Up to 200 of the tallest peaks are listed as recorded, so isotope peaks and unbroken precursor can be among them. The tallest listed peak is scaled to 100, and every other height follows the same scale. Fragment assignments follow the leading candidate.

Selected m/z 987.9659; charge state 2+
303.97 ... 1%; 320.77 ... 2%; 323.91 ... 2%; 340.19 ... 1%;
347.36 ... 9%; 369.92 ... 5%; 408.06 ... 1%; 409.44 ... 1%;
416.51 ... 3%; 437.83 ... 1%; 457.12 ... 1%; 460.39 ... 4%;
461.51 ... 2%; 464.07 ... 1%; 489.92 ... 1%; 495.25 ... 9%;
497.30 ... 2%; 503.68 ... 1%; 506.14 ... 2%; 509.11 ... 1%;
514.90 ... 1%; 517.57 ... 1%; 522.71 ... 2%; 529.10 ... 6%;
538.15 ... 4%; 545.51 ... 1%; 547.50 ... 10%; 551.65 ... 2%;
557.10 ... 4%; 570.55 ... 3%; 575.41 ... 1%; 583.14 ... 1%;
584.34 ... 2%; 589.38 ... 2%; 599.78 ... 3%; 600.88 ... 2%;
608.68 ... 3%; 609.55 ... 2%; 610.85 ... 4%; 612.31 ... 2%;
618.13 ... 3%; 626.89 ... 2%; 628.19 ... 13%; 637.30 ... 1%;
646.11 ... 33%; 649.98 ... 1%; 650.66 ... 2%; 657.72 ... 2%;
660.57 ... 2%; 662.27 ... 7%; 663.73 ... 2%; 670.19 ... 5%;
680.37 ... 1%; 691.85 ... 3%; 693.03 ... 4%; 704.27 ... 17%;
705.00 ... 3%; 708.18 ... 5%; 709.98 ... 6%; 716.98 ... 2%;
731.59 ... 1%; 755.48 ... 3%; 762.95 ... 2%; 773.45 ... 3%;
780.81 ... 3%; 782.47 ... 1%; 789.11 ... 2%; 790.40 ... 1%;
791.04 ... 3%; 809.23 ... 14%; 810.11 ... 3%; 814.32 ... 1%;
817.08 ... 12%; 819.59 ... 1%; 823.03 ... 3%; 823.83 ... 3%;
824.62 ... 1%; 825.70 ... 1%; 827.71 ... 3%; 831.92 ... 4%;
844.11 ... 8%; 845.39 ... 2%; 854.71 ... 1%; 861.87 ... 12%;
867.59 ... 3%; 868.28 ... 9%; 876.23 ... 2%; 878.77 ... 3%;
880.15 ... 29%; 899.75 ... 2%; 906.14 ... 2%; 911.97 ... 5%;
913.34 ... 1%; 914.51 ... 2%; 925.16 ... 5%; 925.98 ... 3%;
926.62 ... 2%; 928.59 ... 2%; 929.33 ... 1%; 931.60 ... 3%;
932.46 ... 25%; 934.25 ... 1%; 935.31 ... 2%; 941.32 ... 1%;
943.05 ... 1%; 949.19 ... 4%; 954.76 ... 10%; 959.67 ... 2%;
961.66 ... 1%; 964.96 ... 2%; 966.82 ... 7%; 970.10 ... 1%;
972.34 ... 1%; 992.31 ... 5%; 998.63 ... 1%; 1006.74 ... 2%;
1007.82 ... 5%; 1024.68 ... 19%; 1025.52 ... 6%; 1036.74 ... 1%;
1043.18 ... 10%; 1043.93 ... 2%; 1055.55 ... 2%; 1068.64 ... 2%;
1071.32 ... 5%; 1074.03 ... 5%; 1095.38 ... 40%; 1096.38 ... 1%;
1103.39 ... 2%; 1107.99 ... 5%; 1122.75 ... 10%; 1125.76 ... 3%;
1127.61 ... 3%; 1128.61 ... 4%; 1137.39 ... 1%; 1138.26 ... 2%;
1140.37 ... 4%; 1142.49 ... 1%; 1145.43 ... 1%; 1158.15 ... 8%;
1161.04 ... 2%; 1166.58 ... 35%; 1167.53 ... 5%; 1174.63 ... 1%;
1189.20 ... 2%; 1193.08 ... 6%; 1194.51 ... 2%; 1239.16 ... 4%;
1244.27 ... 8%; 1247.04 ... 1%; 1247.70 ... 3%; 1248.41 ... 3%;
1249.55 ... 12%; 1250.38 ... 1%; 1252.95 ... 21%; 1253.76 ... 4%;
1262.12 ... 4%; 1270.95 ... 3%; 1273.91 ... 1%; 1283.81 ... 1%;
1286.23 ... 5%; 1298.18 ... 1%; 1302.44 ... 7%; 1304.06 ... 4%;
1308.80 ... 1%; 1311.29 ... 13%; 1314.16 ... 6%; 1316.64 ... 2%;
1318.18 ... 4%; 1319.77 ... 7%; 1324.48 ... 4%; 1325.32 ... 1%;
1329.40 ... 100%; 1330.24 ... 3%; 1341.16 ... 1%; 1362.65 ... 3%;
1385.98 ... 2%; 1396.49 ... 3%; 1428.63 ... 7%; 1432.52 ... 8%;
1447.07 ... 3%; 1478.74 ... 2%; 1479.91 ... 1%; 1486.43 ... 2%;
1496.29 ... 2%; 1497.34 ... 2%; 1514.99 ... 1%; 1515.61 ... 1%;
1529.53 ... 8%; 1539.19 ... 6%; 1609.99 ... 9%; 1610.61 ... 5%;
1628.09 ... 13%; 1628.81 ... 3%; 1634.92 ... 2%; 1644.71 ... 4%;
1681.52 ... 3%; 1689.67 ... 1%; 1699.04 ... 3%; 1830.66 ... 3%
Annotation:
* 347.36 = y(3) +ATR
* 704.27 = y(6) +DEI
* 817.08 = y(7) +I
* 932.46 = y(8) +D
* 1095.38 = y(9) +Y
* 1166.58 = y(10) +A
* 1329.40 = y(11) +Y
* 1428.63 = y(12) +V
* 1529.53 = y(13) +T
* 1644.71 = y(14) +D
* 646.11 = b(7)
* 809.23 = b(8) +Y
* 880.15 = b(9) +A
* 1043.18 = b(10) +Y
* 1158.15 = b(11) +D
* 529.10 = b(6)-H2O
* 628.19 = b(7)-H2O
* 1140.37 = b(11)-H2O
* 1610.61 = b(15)-H2O
* 1681.52 = b(16)-H2O
* 618.13 = a(7)
* 810.11 = b(8) isotope
* 1096.38 = y(9) isotope
* 1167.53 = y(10) isotope
* 1330.24 = y(11) isotope
Likeliest peptide: AMGADTVYAYDIDEIATR (99%)
Mods: none
Molecular formula: C85H131N21O31S
Theoretical neutral mass: 1973.9041 Da
Mass error: +6.7 ppm
Matched intensity: 42%
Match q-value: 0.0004
Species: Trichococcus patagoniensis
Neutral mass: 1973.917 Da
Stretches of unproven order: A1-A4, D13-I15, A16-R18

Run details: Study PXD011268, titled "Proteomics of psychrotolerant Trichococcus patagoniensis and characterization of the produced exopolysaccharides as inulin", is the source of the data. The sample was prepared from Trichococcus patagoniensis. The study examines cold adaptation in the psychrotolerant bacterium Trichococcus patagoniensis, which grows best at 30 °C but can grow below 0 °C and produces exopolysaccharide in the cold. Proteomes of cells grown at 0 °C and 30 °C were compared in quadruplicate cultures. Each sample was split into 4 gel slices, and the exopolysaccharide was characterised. Experimental condition: strain: DSM 18806T; material: cells; treatment: growth at 30 °C; extract: French press lysate, in-gel tryptic digest; fraction: gel slice c. Enzymatic digestion was performed using trypsin. Precursors were fragmented using CID; instrument: LTQ Orbitrap. Low-resolution MS/MS; allow 0.5 m/z on fragment masses.